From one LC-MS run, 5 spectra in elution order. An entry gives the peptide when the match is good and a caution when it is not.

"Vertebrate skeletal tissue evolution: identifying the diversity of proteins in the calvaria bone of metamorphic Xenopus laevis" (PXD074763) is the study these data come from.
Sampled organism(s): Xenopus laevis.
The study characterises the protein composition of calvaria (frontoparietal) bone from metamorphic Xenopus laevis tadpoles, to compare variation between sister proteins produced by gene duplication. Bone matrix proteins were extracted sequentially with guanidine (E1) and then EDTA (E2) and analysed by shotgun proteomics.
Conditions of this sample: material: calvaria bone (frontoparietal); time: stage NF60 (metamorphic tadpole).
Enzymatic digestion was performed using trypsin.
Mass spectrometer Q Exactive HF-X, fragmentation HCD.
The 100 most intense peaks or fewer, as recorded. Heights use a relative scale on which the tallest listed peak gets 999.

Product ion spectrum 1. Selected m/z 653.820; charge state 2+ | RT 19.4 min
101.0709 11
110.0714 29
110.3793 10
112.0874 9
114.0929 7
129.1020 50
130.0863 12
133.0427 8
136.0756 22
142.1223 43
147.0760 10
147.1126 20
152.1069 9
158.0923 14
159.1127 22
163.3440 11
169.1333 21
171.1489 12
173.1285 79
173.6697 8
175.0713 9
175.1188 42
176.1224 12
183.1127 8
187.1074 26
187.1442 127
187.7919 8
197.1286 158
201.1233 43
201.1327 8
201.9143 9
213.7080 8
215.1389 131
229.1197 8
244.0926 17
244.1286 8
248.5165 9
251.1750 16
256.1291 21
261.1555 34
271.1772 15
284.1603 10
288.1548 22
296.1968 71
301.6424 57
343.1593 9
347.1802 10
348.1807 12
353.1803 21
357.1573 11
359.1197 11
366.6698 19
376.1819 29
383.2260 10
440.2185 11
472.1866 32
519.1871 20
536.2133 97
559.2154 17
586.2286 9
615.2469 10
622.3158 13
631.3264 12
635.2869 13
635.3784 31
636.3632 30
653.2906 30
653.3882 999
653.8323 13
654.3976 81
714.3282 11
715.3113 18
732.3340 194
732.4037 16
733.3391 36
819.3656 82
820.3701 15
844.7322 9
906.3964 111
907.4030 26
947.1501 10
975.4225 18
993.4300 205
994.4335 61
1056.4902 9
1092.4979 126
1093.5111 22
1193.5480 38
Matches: {"ITVSSSPVC[+57.0215]N[+0.9840]NK": "95%"}
PTMs: carbamidomethylation on C9 and deamidation on N10; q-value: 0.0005; Taxon: Xenopus laevis
Assignments: 147.1126 (y1), 261.1555 (y2), 376.1819 (y3), 536.2133 (y4), 635.2869 (y5), 732.3340 (y6), 366.6698 (y6(2+)), 819.3656 (y7), 906.3964 (y8), 993.4300 (y9), 1092.4979 (y10), 1193.5480 (y11), 215.1389 (b2), 129.1020 (y1-H2O), 130.0863 (y1-NH3), 244.1286 (y2-NH3), 519.1871 (y4-NH3), 715.3113 (y6-NH3), 975.4225 (y9-H2O), 197.1286 (b2-H2O), 296.1968 (b3-H2O), 383.2260 (b4-H2O), 187.1442 (a2), 147.0760 (int SS-CO), 159.1127 (int VS-CO), 173.1285 (int TV-CO), 175.0713 (int SS), 183.1127 (int TV-H2O), 187.1074 (int VS), 201.1233 (int TV), 284.1603 (int SPV), 288.1548 (int TVS), 357.1573 (int PVC[+57.0215]), 472.1866 (int PVC[+57.0215]N[+0.9840]), 586.2286 (int PVC[+57.0215]N[+0.9840]N), 133.0427 (immonium C(cam)), 733.3391 (y6 iso1), 820.3701 (y7 iso1), 907.4030 (y8 iso1), 994.4335 (y9 iso1)

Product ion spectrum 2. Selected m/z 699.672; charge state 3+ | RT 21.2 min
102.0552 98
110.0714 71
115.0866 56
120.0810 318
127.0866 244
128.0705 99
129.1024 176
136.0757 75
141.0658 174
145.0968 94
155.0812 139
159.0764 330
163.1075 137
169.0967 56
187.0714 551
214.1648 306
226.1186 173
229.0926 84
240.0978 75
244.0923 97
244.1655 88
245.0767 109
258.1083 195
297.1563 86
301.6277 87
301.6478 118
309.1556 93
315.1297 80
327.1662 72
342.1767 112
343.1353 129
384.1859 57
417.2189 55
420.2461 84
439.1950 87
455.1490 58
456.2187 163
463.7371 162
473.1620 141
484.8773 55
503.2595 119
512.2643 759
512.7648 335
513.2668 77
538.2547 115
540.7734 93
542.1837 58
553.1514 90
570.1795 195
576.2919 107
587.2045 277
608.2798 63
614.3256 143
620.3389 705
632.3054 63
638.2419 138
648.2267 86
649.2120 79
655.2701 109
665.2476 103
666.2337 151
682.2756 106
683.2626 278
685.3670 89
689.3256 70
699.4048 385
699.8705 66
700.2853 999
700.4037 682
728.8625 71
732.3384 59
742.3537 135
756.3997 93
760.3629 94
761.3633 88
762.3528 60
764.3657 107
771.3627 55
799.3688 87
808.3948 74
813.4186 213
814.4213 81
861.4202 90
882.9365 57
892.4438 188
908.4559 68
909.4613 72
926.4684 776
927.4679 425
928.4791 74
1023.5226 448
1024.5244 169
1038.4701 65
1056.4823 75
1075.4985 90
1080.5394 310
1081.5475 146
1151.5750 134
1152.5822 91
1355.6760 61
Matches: no peptide assigned

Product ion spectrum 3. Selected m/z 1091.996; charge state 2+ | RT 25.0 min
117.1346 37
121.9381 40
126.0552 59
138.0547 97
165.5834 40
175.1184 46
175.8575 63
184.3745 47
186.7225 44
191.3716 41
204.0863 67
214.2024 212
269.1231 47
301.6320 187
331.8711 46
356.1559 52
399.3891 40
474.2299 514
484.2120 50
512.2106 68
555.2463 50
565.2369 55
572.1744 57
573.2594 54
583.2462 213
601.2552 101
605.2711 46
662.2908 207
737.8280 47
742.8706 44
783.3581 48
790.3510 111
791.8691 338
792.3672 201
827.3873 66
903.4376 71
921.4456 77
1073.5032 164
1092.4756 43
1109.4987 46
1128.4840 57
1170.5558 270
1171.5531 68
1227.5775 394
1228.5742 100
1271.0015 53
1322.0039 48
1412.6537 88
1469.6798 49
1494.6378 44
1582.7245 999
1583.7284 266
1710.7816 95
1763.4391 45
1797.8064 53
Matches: {"GEAGASGAP[+15.9949]GGQGPP[+15.9949]GLQGMP[+15.9949]GER": "75%"}
Assignments: 175.1184 (y1), 474.2299 (y4), 605.2711 (y5), 662.2908 (y6), 790.3510 (y7), 903.4376 (y8), 1073.5032 (y10), 1170.5558 (y11), 1227.5775 (y12), 1412.6537 (y14), 1469.6798 (y15), 1582.7245 (y16), 791.8691 (y16(2+)), 827.3873 (y17(2+)), 1710.7816 (y18), 1797.8064 (y19), 601.2552 (b8), 783.3581 (y16-NH3(2+)), 512.2106 (b7-H2O), 583.2462 (b8-H2O), 573.2594 (a8), 356.1559 (int P[+15.9949]GGQ), 792.3672 (y16(2+) iso1), 1171.5531 (y11 iso1), 1228.5742 (y12 iso1), 1583.7284 (y16 iso1)

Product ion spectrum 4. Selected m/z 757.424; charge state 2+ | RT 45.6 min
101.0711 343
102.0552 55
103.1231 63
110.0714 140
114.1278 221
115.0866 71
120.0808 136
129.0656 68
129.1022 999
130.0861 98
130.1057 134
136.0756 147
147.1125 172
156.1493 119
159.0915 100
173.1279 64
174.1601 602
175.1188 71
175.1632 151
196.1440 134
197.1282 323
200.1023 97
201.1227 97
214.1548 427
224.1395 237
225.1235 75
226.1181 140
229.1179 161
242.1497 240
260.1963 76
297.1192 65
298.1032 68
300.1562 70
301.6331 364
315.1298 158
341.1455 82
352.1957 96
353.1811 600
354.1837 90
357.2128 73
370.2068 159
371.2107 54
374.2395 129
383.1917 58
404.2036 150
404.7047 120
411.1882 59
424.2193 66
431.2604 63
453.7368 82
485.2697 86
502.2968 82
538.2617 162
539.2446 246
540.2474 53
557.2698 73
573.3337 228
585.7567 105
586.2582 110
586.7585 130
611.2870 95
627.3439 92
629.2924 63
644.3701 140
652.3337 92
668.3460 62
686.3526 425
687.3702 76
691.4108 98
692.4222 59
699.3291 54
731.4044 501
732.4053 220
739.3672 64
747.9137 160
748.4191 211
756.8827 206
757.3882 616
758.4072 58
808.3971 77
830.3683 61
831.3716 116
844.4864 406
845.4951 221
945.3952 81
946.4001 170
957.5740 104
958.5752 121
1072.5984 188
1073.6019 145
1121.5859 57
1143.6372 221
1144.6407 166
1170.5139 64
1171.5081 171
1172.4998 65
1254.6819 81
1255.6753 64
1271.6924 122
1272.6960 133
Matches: {"QLQADILSAAQNLK isolated at M+1": "99%"}
PTMs: none; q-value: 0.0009; Taxon: Xenopus laevis
Assignments: 147.1125 (y1), 260.1963 (y2), 374.2395 (y3), 502.2968 (y4), 573.3337 (y5), 644.3701 (y6), 731.4044 (y7), 844.4864 (y8), 957.5740 (y9), 1072.5984 (y10), 1143.6372 (y11), 1271.6924 (y12), 242.1497 (b2), 370.2068 (b3), 129.1022 (y1-H2O), 130.0861 (y1-NH3), 357.2128 (y3-NH3), 485.2697 (y4-NH3), 627.3439 (y6-NH3), 224.1395 (b2-H2O), 225.1235 (b2-NH3), 352.1957 (b3-H2O), 353.1811 (b3-NH3), 424.2193 (b4-NH3), 538.2617 (b5-H2O), 539.2446 (b5-NH3), 652.3337 (b6-NH3), 1121.5859 (b11-H2O), 101.0711 (a1), 214.1548 (a2), 747.9137 (parent-H2O(2+)), 173.1279 (int LS-CO), 200.1023 (int QA), 201.1227 (int LS), 229.1179 (int DI), 300.1562 (int ADI), 315.1298 (int QAD), 130.1057 (y1-H2O iso1), 354.1837 (b3-NH3 iso1), 371.2107 (b3 iso1), 540.2474 (b5-NH3 iso1), 732.4053 (y7 iso1), 748.4191 (parent-H2O(2+) iso1), 845.4951 (y8 iso1), 958.5752 (y9 iso1), 1073.6019 (y10 iso1), 1144.6407 (y11 iso1), 1272.6960 (y12 iso1)

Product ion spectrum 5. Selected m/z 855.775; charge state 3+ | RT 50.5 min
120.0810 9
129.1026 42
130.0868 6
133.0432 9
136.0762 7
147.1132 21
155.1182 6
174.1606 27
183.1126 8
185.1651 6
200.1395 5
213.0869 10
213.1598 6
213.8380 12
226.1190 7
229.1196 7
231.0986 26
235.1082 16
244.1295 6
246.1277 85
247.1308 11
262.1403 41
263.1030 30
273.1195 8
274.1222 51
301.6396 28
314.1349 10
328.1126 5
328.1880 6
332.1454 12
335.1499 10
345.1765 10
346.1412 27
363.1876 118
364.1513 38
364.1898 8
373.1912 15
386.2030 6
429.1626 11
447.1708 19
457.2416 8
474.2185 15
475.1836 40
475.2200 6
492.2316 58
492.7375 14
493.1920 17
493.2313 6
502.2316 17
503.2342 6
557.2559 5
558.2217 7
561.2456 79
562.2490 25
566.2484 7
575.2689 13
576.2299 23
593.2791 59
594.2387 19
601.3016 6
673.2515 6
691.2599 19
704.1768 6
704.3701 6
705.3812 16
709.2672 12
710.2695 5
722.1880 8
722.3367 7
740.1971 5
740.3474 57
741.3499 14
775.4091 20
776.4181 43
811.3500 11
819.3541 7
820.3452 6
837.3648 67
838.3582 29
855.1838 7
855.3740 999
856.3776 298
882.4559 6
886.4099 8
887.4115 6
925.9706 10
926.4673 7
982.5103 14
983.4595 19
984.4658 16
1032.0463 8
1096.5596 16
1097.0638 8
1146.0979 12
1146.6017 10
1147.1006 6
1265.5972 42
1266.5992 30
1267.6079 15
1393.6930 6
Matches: {"C[+57.0215]IVEVLSNALAKPNAPPIDPEC[+57.0215]R isolated at M+2": "80%", "C[+57.0215]IVEVLSN[+0.9840]ALAKPNAPPIDPEC[+57.0215]R isolated at M+1": "20%"}
Assignments under the best match: 335.1499 (y2), 561.2456 (y4), 886.4099 (y7), 983.4595 (y8), 492.2316 (y8(2+)), 1265.5972 (y11), 1393.6930 (y12), 274.1222 (b2), 373.1912 (b3), 502.2316 (b4), 601.3016 (b5), 447.1708 (y3-NH3), 133.0432 (a1), 246.1277 (a2), 273.1195 (int SNA), 328.1880 (int VEV), 386.2030 (int LSNA), 247.1308 (a2 iso1), 492.7375 (y8(2+) iso1), 503.2342 (b4 iso1), 562.2490 (y4 iso1), 887.4115 (y7 iso1), 984.4658 (y8 iso1), 1266.5992 (y11 iso1), 1267.6079 (y11 iso2)